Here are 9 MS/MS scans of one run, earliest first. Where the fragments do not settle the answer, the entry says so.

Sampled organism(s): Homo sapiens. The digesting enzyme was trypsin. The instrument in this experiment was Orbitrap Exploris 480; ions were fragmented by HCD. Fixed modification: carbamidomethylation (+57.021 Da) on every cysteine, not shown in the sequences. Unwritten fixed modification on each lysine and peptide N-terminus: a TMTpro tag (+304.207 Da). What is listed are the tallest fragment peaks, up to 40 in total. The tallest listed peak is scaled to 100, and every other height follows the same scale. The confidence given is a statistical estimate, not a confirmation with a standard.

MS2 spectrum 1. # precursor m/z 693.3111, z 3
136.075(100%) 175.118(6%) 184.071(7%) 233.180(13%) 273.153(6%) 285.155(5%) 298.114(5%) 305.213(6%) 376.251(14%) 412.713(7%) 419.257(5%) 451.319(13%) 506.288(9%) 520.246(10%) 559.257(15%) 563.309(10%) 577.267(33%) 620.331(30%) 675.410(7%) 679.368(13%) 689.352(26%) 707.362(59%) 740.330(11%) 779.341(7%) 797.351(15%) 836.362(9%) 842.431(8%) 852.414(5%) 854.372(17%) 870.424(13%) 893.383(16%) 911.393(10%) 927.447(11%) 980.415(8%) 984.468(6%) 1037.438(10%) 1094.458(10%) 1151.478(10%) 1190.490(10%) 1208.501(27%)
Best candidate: GGSGGSYGGGGS[-18.0106]GGGYGGGSGSR, 0.85
Calculated monoisotopic mass: 2076.9170 Da
Precursor mass error: -2.7 ppm
Ions assigned: imm. Y (136.08), y1 (175.12), GGS[-18.0106] internal (184.07), cleaved tag (305.21), b2 (419.26), b3 (506.29), y6 (520.25), y7-H2O (559.26), b4 (563.31), y7 (577.27), b5 (620.33), a6 (679.37), b6-H2O (689.35), b6 (707.36), y8 (740.33), y9-H2O (779.34), y9 (797.35), y10-H2O (836.36), a7 (842.43), b7-H2O (852.41), y10 (854.37), b7 (870.42), y11-H2O (893.38), y11 (911.39), b8 (927.45), y12 (980.42), b9 (984.47), y13 (1037.44), y14 (1094.46), y15 (1151.48), y16-H2O (1190.49), y16 (1208.50)

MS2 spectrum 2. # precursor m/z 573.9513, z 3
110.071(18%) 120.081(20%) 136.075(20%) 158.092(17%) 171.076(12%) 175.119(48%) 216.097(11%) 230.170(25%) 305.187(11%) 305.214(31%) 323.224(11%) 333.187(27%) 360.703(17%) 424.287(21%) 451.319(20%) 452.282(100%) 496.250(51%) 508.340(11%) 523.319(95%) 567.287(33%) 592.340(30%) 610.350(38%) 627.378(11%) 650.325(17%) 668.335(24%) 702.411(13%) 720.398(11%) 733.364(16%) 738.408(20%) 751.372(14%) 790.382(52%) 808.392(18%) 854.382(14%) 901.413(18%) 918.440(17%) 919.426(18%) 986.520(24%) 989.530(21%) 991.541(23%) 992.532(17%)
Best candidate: FASQQGM[+15.9949]T[-18.0106]AYGTR, 0.85
Calculated monoisotopic mass: 1718.8371 Da
Precursor mass error: -2.9 ppm
Ions assigned: imm. F (120.08), imm. Y (136.08), y1-NH3 (158.09), y1 (175.12), SQ internal (216.10), cleaved tag (305.21), y3 (333.19), a1 (424.29), b1 (452.28), y4 (496.25), b2 (523.32), y5 (567.29), b3-H2O (592.34), b3 (610.35), y6 (650.33), b4-H2O (720.40), y7-CH4SO (733.36), b4 (738.41), y8-CH4SO (790.38), y8 (854.38), y9-CH4SO (918.44)

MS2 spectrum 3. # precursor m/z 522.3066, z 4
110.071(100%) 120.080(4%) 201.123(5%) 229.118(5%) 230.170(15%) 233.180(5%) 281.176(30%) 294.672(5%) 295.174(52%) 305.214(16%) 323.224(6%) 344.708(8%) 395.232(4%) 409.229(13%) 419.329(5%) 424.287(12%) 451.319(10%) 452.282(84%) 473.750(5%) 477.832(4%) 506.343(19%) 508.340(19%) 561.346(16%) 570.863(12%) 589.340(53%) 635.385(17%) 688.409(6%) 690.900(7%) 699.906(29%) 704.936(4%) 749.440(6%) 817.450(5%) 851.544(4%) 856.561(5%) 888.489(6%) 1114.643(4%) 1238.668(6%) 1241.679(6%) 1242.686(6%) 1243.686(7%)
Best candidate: FHVEEE[+14.0157]GKGK, 0.45
Ions assigned: imm. H (110.07), imm. F (120.08), VE-CO internal (201.12), VE internal (229.12), b2++ (295.17), cleaved tag (305.21), b3++ (344.71), b4++ (409.23), a1 (424.29), y1 (451.32), b1 (452.28), b5++ (473.75), y2 (508.34), a2 (561.35), y5++ (570.86), b2 (589.34), y6++ (635.39), b3 (688.41), y7-H2O++ (690.90), y7++ (699.91), y8++ (749.44), b4 (817.45)

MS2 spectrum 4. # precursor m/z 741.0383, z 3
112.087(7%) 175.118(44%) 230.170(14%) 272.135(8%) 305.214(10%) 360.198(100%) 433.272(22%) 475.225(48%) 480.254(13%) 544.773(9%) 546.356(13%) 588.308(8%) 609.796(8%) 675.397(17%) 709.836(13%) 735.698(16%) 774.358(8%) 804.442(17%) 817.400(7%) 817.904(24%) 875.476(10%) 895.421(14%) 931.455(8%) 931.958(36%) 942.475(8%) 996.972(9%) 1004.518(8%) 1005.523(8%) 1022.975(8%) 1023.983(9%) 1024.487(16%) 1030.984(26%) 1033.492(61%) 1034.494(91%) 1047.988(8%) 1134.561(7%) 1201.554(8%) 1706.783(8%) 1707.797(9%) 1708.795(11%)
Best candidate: QLEEAEEESQRIN[+0.9840]ANR, 0.99
Calculated monoisotopic mass: 2220.0943 Da
Precursor mass error: -0.6 ppm
Ions assigned: imm. R-NH3 (112.09), y1 (175.12), y2-NH3 (272.14), cleaved tag (305.21), y3 (360.20), b1 (433.27), y4 (475.23), y8++ (480.25), y9++ (544.77), b2 (546.36), y5 (588.31), b3 (675.40), b4 (804.44), b11++ (817.40), b5 (875.48), b13++ (931.46), y8-NH3 (942.48), b6 (1004.52), b6 isotope (1005.52)

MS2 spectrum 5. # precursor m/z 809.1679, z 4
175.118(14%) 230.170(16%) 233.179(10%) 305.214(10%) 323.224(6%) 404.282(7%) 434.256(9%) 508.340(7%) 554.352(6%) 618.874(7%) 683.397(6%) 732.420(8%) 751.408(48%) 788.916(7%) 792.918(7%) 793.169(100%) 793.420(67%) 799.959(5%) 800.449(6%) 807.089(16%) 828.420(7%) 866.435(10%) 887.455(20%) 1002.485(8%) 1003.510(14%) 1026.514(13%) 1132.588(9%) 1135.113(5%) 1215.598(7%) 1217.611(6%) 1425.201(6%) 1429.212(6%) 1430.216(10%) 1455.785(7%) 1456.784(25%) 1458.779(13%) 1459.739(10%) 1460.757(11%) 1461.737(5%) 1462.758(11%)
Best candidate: EKLQEEM[+15.9949]LQREEAEN[+0.9840]TLQSFR, 0.90
Calculated monoisotopic mass: 3232.6531 Da
Precursor mass error: -3.3 ppm
Ions assigned: y1 (175.12), cleaved tag (305.21), b1 (434.26), b4++ (554.35), b5++ (618.87), b6++ (683.40), y6 (751.41), p-CH4SO++++ (793.17), p-CH4SO++++ isotope (793.42), b15+++ (828.42), y7 (866.44)

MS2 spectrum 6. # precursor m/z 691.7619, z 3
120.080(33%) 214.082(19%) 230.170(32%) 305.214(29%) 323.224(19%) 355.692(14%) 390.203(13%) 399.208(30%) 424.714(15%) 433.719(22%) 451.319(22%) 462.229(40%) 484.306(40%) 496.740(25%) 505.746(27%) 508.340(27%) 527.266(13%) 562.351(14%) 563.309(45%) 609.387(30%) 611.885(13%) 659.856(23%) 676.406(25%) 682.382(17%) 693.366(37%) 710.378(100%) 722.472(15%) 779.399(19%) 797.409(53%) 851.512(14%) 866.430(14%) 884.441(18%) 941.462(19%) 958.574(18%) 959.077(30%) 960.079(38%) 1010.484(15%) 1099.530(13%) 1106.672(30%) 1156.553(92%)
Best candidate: unidentified

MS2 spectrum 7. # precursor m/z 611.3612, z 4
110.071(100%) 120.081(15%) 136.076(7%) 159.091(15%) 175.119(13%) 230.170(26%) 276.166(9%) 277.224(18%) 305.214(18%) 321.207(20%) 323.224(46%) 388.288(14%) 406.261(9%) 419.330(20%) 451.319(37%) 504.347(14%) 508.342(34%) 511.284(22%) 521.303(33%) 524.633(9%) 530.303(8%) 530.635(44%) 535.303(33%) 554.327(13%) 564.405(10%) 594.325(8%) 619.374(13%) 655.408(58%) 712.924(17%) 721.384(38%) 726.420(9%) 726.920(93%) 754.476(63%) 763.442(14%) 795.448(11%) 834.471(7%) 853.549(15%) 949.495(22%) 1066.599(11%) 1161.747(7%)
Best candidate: no reliable match

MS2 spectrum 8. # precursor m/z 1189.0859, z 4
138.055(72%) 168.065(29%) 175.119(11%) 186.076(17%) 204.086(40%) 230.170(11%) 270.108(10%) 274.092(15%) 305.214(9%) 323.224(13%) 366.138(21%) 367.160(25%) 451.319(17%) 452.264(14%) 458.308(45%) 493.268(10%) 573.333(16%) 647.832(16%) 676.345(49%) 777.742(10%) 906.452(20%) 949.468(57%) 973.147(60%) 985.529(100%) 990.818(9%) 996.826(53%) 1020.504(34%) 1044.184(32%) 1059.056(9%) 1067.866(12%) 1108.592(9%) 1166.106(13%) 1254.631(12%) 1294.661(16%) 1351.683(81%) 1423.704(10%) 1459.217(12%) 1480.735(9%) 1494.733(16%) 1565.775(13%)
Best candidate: RVDIDEFDENKFVDEQEEAAAAAAEPGPDPSEVDGLLR as its M+1 isotope, 0.99
Calculated monoisotopic mass: 4751.3335 Da
Ions assigned: y1 (175.12), GPD internal (270.11), cleaved tag (305.21), PGPD internal (367.16), b5++ (452.26), y4 (458.31), y9++ (493.27), y5 (573.33), b8++ (647.83), y13++ (676.35), b14+++ (777.74), b17+++ (906.45), b18+++ (949.47), b19+++ (973.15), y9 (985.53), b20+++ (996.83), b21+++ (1020.50), b22+++ (1044.18), b12++ (1059.06), b23+++ (1067.87), b13++ (1108.59), b14++ (1166.11), y12 (1254.63), b8 (1294.66), y13 (1351.68), b9 (1423.70), b19++ (1459.22), y14 (1480.74), b20++ (1494.73), b22++ (1565.78)

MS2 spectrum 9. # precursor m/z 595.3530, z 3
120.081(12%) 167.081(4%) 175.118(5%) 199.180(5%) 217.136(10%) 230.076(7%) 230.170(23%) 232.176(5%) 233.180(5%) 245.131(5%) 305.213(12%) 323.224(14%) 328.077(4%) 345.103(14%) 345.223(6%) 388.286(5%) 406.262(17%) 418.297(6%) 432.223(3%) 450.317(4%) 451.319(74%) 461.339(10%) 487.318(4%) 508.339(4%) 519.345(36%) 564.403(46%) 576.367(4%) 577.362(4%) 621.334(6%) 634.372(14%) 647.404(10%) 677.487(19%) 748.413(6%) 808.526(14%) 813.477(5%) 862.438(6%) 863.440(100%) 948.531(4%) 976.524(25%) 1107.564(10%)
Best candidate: TLN[+0.9840]NDIMLIK, 0.98
Calculated monoisotopic mass: 1783.0411 Da
Precursor mass error: -2.2 ppm
Ions assigned: IM-CO internal (217.14), N[+0.9840]N internal (230.08), IM internal (245.13), cleaved tag (305.21), N[+0.9840]ND internal (345.10), b1 (406.26), y1 (451.32), b2 (519.35), y2 (564.40), b3 (634.37), y3 (677.49), b4 (748.41), y4 (808.53), b5 (863.44), a6 (948.53), b6 (976.52), b7 (1107.56)